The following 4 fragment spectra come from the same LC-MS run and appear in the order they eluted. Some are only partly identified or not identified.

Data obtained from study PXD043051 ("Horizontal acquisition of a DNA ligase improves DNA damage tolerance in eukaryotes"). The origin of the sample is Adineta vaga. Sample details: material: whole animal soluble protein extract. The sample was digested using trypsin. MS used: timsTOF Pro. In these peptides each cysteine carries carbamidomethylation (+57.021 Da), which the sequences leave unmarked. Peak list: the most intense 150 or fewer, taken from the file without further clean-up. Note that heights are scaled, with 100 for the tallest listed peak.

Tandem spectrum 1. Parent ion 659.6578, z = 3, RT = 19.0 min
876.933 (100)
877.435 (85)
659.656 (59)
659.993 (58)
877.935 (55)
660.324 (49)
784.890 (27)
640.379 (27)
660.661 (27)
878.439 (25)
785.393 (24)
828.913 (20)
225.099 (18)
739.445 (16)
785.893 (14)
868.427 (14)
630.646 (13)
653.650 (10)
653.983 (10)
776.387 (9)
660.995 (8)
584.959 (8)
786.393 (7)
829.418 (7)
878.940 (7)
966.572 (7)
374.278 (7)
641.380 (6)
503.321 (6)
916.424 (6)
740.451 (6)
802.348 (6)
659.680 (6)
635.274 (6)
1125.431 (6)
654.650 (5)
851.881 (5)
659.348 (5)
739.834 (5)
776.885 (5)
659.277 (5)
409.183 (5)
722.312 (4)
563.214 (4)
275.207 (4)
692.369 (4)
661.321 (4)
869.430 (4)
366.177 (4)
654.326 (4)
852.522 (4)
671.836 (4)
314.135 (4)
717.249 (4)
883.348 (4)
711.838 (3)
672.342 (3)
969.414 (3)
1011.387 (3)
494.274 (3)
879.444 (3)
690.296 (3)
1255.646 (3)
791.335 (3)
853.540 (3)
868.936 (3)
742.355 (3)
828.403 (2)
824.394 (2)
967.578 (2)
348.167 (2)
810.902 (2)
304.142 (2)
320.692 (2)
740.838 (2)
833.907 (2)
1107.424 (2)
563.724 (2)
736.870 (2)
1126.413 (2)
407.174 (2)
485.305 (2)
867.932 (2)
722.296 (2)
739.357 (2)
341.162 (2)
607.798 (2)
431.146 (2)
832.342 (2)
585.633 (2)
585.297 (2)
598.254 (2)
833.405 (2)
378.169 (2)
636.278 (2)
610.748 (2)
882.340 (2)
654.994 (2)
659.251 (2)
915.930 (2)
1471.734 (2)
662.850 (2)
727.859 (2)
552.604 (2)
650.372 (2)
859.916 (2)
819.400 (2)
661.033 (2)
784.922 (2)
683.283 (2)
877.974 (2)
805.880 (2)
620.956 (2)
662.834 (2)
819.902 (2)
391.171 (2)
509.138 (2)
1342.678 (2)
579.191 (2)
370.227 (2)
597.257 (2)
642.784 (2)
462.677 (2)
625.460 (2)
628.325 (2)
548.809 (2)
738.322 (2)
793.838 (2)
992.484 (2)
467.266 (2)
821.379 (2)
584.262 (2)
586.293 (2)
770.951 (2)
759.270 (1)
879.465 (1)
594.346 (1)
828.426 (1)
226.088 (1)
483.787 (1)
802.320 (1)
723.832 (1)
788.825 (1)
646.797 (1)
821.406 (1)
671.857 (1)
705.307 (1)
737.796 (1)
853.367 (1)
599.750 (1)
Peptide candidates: {"SHPSPESCENLVHEVKK": "99%"}
Calculated monoisotopic mass: 1975.9422 Da; Cleavages seen: 16 of 16; Observed mass: 1975.952 Da; Residues the ladder does not order: none
Peaks accounted for: 275.207 is y2 | 374.278 is y3 | 503.321 is y4 | 640.379 is y5 | 320.692 is y5^2 | 739.445 is y6 | 370.227 is y6^2 | 852.522 is y7 | 966.572 is y8 | 483.787 is y8^2 | 1255.646 is y10 | 628.325 is y10^2 | 1342.678 is y11 | 671.836 is y11^2 | 1471.734 is y12 | 784.890 is y13^2 | 828.403 is y14^2 | 552.604 is y14^3 | 876.933 is y15^2 | 584.959 is y15^3 | 630.646 is y16^3 | 225.099 is b2 | 409.183 is b4 | 635.274 is b6 | 722.312 is b7 | 882.340 is b8 | 1011.387 is b9 | 1125.431 is b10 | 563.214 is b10^2 | 802.348 is b14^2 | 851.881 is b15^2 | 915.930 is b16^2 | 485.305 is y4-H2O | 662.834 is y11-H2O^2 | 727.859 is y12-NH3^2 | 776.387 is y13-NH3^2 | 819.400 is y14-H2O^2 | 867.932 is y15-H2O^2 | 868.427 is y15-NH3^2 | 304.142 is b3-H2O | 391.171 is b4-H2O | 1107.424 is b10-H2O | 610.748 is b11-H2O^2 | 793.838 is b14-NH3^2 | 653.650 is p-H2O^3 | 659.656 is p^3 | 314.135 is SPE internal | 348.167 is VHE-H2O internal | 366.177 is VHE internal | 494.274 is HEVK internal | 717.249 is PESCEN internal | 585.297 is y15^3 M+1 | 585.633 is y15^3 M+2 | 636.278 is b6 M+1 | 641.380 is y5 M+1 | 653.983 is p-H2O^3 M+1 | 659.993 is p^3 M+1 | 660.324 is p^3 M+2 | 660.661 is p^3 M+3 | 672.342 is y11^2 M+1 | 740.451 is y6 M+1 | 776.885 is y13-NH3^2 M+1 | 785.393 is y13^2 M+1 | 785.893 is y13^2 M+2 | 786.393 is y13^2 M+3 | 819.902 is y14-H2O^2 M+1 | 868.936 is y15-NH3^2 M+1 | 869.430 is y15-NH3^2 M+2 | 877.435 is y15^2 M+1 | 877.935 is y15^2 M+2 | 878.439 is y15^2 M+3 | 967.578 is y8 M+1

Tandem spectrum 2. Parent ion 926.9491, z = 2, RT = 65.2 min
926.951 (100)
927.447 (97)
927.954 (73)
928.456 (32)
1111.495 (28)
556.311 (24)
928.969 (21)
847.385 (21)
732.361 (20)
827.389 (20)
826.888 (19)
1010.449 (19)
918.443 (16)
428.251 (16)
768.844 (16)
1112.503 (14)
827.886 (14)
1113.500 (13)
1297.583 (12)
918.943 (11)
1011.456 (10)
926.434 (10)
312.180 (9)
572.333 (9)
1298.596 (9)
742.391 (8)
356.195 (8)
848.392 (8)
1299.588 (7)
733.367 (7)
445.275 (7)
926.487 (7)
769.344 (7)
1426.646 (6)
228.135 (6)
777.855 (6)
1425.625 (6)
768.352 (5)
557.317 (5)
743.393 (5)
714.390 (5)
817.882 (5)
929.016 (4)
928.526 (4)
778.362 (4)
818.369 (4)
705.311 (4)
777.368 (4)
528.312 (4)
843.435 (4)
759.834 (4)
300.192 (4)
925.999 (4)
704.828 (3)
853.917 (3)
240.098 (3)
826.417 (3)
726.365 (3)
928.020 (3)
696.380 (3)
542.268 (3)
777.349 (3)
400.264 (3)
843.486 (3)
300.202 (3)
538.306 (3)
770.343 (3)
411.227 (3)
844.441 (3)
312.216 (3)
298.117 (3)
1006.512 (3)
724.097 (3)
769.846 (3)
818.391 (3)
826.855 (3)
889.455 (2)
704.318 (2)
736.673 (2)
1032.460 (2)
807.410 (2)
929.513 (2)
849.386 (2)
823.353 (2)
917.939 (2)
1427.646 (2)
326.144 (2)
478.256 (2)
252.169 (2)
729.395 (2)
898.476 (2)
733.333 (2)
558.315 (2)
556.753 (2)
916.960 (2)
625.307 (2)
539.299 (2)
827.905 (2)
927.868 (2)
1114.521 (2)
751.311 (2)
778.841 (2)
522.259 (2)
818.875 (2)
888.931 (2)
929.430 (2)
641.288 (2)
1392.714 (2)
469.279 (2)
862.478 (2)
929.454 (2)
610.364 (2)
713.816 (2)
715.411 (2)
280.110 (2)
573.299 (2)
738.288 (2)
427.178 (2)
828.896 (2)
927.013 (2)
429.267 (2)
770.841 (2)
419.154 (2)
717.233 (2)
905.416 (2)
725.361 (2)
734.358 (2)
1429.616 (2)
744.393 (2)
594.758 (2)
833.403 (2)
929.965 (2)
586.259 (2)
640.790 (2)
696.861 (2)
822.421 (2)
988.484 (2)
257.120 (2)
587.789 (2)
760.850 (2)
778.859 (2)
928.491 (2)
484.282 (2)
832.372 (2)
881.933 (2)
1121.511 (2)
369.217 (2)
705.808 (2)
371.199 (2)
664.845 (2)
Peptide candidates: {"SIVQQWTYDCFIHR": "99%"}
Calculated monoisotopic mass: 1851.8726 Da; Cleavages seen: 10 of 13; Observed mass: 1851.884 Da; Residues the ladder does not order: S1-I2, F11-I12, H13-R14
Peaks accounted for: 312.180 is y2 | 572.333 is y4 | 732.361 is y5 | 847.385 is y6 | 1010.449 is y7 | 1111.495 is y8 | 1297.583 is y9 | 1425.625 is y10 | 777.349 is y11^2 | 826.888 is y12^2 | 300.192 is b3 | 428.251 is b4 | 556.311 is b5 | 742.391 is b6 | 843.435 is b7 | 1006.512 is b8 | 1121.511 is b9 | 640.790 is y9-NH3^2 | 704.318 is y10-H2O^2 | 768.352 is y11-H2O^2 | 768.844 is y11-NH3^2 | 817.882 is y12-H2O^2 | 818.369 is y12-NH3^2 | 411.227 is b4-NH3 | 538.306 is b5-H2O | 725.361 is b6-NH3 | 826.417 is b7-NH3 | 988.484 is b8-H2O | 528.312 is a5 | 714.390 is a6 | 917.939 is p-H2O^2 | 918.443 is p-NH3^2 | 228.135 is VQ internal | 356.195 is VQQ internal | 469.279 is IVQQ internal | 557.317 is b5 M+1 | 558.315 is b5 M+2 | 641.288 is y9-NH3^2 M+1 | 733.367 is y5 M+1 | 743.393 is b6 M+1 | 744.393 is b6 M+2 | 769.344 is y11-NH3^2 M+1 | 769.846 is y11-NH3^2 M+2 | 770.343 is y11-NH3^2 M+3 | 818.391 is y12-H2O^2 M+1 | 818.875 is y12-NH3^2 M+1 | 827.389 is y12^2 M+1 | 827.886 is y12^2 M+2 | 844.441 is b7 M+1 | 848.392 is y6 M+1 | 918.943 is p-NH3^2 M+1 | 1011.456 is y7 M+1 | 1112.503 is y8 M+1 | 1113.500 is y8 M+2 | 1298.596 is y9 M+1 | 1299.588 is y9 M+2

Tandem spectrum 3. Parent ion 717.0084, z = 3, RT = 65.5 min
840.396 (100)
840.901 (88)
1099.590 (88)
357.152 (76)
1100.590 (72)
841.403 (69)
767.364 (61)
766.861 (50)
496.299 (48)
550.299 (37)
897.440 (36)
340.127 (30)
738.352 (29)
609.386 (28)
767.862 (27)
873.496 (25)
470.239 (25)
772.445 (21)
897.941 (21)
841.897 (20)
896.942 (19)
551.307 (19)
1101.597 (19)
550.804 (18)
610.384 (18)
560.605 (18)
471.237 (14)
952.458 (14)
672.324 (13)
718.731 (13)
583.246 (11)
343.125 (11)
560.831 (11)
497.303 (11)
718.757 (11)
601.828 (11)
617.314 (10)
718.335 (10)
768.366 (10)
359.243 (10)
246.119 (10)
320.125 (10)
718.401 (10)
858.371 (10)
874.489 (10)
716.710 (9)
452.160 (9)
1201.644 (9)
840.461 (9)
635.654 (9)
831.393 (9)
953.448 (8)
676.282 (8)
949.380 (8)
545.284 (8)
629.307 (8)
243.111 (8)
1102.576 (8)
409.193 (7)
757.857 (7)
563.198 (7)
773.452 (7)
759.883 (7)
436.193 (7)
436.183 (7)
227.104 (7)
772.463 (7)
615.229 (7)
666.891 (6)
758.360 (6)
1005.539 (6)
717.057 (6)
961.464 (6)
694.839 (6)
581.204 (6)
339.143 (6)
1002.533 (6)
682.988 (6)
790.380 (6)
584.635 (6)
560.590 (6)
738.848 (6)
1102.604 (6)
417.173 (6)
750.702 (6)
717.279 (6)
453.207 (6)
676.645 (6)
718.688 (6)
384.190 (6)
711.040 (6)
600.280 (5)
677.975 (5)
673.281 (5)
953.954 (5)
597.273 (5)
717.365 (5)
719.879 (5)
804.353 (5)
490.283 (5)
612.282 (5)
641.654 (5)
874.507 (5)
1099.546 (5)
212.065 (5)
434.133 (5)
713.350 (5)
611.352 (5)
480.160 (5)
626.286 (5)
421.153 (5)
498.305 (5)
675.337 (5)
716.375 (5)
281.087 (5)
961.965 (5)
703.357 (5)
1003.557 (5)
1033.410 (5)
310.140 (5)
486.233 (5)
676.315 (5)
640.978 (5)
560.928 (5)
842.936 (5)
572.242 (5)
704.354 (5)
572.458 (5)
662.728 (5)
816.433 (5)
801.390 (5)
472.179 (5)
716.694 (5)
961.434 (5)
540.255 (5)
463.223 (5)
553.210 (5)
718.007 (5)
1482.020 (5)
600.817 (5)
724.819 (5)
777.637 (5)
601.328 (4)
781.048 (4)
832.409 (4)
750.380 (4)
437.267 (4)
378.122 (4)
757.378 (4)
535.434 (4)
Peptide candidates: {"DNQIFGNCTPETYIHALR": "90%"}
Calculated monoisotopic mass: 2148.0058 Da; Cleavages seen: 8 of 17; Observed mass: 2148.003 Da; Residues the ladder does not order: D1-C8, A16-R18
Peaks accounted for: 359.243 is y3 | 496.299 is y4 | 609.386 is y5 | 772.445 is y6 | 873.496 is y7 | 1002.533 is y8 | 1099.590 is y9 | 550.299 is y9^2 | 600.817 is y10^2 | 949.380 is b8 | 672.324 is y11-NH3^2 | 757.378 is y13-H2O^2 | 757.857 is y13-NH3^2 | 831.393 is y14-NH3^2 | 212.065 is b2-H2O | 340.127 is b3-H2O | 453.207 is b4-H2O | 600.280 is b5-H2O | 1033.410 is b9-NH3 | 497.303 is y4 M+1 | 498.305 is y4 M+2 | 550.804 is y9^2 M+1 | 551.307 is y9^2 M+2 | 610.384 is y5 M+1 | 758.360 is y13-NH3^2 M+1 | 773.452 is y6 M+1 | 874.507 is y7 M+1 | 1100.590 is y9 M+1 | 1101.597 is y9 M+2 | 1102.604 is y9 M+3

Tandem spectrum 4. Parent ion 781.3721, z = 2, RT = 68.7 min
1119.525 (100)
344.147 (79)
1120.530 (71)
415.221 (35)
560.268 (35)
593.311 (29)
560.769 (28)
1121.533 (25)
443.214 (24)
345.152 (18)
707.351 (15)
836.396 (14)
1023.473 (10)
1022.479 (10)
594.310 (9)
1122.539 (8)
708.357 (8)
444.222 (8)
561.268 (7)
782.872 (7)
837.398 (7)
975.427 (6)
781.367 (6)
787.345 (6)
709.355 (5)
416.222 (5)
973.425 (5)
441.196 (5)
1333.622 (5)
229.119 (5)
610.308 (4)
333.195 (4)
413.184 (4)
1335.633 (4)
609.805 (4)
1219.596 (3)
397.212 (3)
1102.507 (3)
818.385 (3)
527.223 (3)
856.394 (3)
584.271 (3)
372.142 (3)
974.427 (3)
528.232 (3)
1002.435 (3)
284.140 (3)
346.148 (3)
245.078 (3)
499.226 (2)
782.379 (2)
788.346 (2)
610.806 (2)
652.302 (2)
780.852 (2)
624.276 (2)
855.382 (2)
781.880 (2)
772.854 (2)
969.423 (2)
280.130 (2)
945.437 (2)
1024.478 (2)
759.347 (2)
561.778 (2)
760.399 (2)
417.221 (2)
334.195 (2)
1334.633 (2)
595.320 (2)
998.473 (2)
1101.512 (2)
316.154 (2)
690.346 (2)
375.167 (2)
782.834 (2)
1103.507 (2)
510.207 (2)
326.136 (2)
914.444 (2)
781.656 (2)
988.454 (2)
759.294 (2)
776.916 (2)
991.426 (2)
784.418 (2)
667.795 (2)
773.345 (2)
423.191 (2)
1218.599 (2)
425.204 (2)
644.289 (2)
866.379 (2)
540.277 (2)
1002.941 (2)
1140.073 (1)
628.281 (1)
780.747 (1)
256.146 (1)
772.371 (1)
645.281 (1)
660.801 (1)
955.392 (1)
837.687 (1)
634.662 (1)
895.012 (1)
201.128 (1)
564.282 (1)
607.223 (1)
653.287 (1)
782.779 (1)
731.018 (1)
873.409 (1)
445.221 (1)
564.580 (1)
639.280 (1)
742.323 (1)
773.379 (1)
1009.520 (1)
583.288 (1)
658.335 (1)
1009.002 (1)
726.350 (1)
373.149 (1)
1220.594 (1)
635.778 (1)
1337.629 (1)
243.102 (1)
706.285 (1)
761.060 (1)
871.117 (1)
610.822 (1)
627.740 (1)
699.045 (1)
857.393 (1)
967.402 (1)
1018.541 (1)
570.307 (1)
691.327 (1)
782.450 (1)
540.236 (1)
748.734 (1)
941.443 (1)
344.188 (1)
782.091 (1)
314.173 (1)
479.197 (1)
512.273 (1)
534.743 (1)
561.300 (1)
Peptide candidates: {"EVDVPWEGSTSSIR": "45%", "EVDVWPEGSTSSIR": "25%", "anything else": "30%"}
The order of two neighbouring residues is in doubt.
Observed mass: 1560.730 Da
Peaks accounted for, taking the likeliest candidate: 707.351 is y7 | 836.396 is y8 | 1022.479 is y9 | 1119.525 is y10 | 560.268 is y10^2 | 1218.599 is y11 | 609.805 is y11^2 | 1333.622 is y12 | 229.119 is b2 | 344.147 is b3 | 443.214 is b4 | 540.277 is b5 | 726.350 is b6 | 855.382 is b7 | 690.346 is y7-NH3 | 818.385 is y8-H2O | 1101.512 is y10-H2O | 1102.507 is y10-NH3 | 326.136 is b3-H2O | 425.204 is b4-H2O | 316.154 is a3 | 772.371 is p-H2O^2 | 772.854 is p-NH3^2 | 284.140 is PW internal | 373.149 is WEG internal | 345.152 is b3 M+1 | 444.222 is b4 M+1 | 445.221 is b4 M+2 | 560.769 is y10^2 M+1 | 561.268 is y10^2 M+2 | 610.308 is y11^2 M+1 | 610.806 is y11^2 M+2 | 708.357 is y7 M+1 | 709.355 is y7 M+2 | 837.398 is y8 M+1 | 1103.507 is y10-NH3 M+1 | 1120.530 is y10 M+1 | 1121.533 is y10 M+2 | 1122.539 is y10 M+3 | 1334.633 is y12 M+1